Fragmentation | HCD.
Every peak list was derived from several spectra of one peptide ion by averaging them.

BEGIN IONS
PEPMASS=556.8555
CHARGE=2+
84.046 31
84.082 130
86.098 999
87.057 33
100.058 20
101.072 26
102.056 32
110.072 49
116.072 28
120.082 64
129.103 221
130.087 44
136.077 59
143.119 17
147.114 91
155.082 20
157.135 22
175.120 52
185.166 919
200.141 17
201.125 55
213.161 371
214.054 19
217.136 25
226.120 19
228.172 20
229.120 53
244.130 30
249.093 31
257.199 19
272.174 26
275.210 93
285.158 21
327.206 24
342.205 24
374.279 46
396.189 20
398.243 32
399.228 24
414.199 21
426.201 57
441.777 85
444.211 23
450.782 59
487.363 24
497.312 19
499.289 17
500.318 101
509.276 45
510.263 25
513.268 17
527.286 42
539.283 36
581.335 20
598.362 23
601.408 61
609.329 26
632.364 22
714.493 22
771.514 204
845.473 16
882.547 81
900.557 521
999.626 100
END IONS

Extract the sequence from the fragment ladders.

The precursor appears at m/z 556.8555 with charge 2+; its neutral mass is 1111.696 Da.

y series, C-terminal end first, starting from the mass of water plus a proton (19.018):
y1 147.114: +128.096 = K
y2 275.210: +128.096 = K
y3 374.279: +99.069 = V
y4 487.363: +113.084 = L/I
y5 601.408: +114.045 = N
y6 714.493: +113.085 = L/I
y7 771.514: +57.021 = G
y8 900.557: +129.043 = E
y9 999.626: +99.069 = V
Subtracting the last y ion from MH+: 113.08 = L/I

b series (read from the N-terminus; start 1.007, a proton):
b2 213.161: +212.154 = a mass that would fit L/I + V
b3 342.205: +129.044 = E
b4 399.228: +57.023 = G

Match: IVEGINLVKK, calculated mass 1111.696 Da. The steps do not tell L from I, so the letters chosen there are not shown by the ladders.

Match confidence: high
Labelled peaks:
* 147.114 = y1
* 275.210 = y2
* 374.279 = y3
* 487.363 = y4
* 601.408 = y5
* 714.493 = y6
* 771.514 = y7
* 900.557 = y8
* 450.782 = y8(2+)
* 999.626 = y9
* 500.318 = y9(2+)
* 213.161 = b2
* 342.205 = b3
* 399.228 = b4
* 129.103 = y1-H2O
* 130.087 = y1-NH3
* 257.199 = y2-H2O
* 882.547 = y8-H2O
* 441.777 = y8-H2O(2+)
* 609.329 = b6-NH3
* 185.166 = a2
* 201.125 = internal-VE-CO
* 228.172 = internal-VK
* 229.120 = internal-VE
* 285.158 = internal-GIN
* 327.206 = internal-NLV
* 398.243 = internal-GINL
* 414.199 = internal-EGIN
* 84.046 = imm. E-H2O
* 84.082 = imm. K-NH3
* 86.098 = imm. L/I
* 87.057 = imm. N
* 102.056 = imm. E